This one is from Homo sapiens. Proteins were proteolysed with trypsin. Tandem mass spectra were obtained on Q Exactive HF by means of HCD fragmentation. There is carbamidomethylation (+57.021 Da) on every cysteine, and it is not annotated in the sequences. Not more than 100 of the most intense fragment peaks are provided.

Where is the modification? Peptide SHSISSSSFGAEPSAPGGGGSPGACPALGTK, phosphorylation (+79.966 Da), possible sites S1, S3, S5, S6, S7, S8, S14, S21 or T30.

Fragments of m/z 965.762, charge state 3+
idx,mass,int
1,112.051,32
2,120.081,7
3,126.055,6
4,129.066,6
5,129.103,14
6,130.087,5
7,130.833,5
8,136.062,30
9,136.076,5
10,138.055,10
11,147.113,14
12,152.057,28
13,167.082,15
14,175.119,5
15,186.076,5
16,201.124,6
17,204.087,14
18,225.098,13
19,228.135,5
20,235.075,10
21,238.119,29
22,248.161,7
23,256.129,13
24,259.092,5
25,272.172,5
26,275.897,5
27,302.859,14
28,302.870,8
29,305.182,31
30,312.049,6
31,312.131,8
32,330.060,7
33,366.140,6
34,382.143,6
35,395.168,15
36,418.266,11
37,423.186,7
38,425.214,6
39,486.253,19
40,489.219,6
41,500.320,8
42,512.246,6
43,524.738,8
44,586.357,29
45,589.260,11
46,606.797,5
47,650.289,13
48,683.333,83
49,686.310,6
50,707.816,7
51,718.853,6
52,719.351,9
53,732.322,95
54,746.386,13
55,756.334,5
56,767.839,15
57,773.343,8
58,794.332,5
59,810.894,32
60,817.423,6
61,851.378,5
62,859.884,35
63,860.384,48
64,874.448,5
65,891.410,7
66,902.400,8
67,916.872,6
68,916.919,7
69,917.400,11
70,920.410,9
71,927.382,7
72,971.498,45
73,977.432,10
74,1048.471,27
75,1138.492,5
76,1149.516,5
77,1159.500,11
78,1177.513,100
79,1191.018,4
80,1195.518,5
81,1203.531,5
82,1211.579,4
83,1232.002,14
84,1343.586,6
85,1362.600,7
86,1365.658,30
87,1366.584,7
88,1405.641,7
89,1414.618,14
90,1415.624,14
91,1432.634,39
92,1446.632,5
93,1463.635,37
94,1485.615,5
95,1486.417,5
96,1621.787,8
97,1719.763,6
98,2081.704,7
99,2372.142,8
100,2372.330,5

With the modification at S21, the peptide reads SHSISSSSFGAEPSAPGGGGS[Phospho]PGACPALGTK. The fragment evidence, y16^2+ at 732.322, b15 at 1432.634 and y16 at 1463.635, agrees with S21 but not with S14. ion(s): y3 at 305.182, y6 at 586.357 and y10 at 971.498 | fits: S21 | does not fit: T30. The observation of y16^2+ at 732.322, b12 at 1177.513 and b15 at 1432.634 is consistent with S21 and inconsistent with S8.

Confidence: 99%
Ion assignments: [(147.113, "y1 +K"), (248.161, "y2 +T"), (305.182, "y3 +G"), (418.266, "y4 +L"), (586.357, "y6 +PA"), (746.386, "y7 +C"), (817.423, "y8 +A"), (874.448, "y9 +G"), (971.498, "y10 +P"), (486.253, "y10^2+"), (1138.492, "y11 +S[Phospho]"), (1195.518, "y12 +G"), (1366.584, "y15 +GGG"), (1463.635, "y16 +P"), (732.322, "y16^2+"), (767.839, "y17^2+ +A"), (859.884, "y19^2+ +PS"), (225.098, "b2 +SH"), (312.131, "b3 +S"), (425.214, "b4 +I"), (512.246, "b5 +S"), (686.310, "b7 +SS"), (773.343, "b8 +S"), (920.410, "b9 +F"), (977.432, "b10 +G"), (489.219, "b10^2+"), (1048.471, "b11 +A"), (524.738, "b11^2+"), (1177.513, "b12 +E"), (589.260, "b12^2+"), (1432.634, "b15 +PSA"), (129.103, "y1-18"), (130.087, "y1-17"), (201.124, "y4-17^2+"), (1211.579, "y14-98"), (1365.658, "y16-98"), (683.333, "y16-98^2+"), (718.853, "y17-98^2+"), (810.894, "y19-98^2+"), (902.400, "b9-18"), (1159.500, "b12-18"), (1343.586, "b14-18"), (1414.618, "b15-18"), (707.816, "b15-18^2+"), (1149.516, "a12"), (129.066, "internal GA"), (238.119, "internal PSA-18"), (256.129, "internal PSA"), (120.081, "immonium F"), (719.351, "y17-98^2+ iso1"), (860.384, "y19^2+ iso1"), (1415.624, "b15-18 iso1")]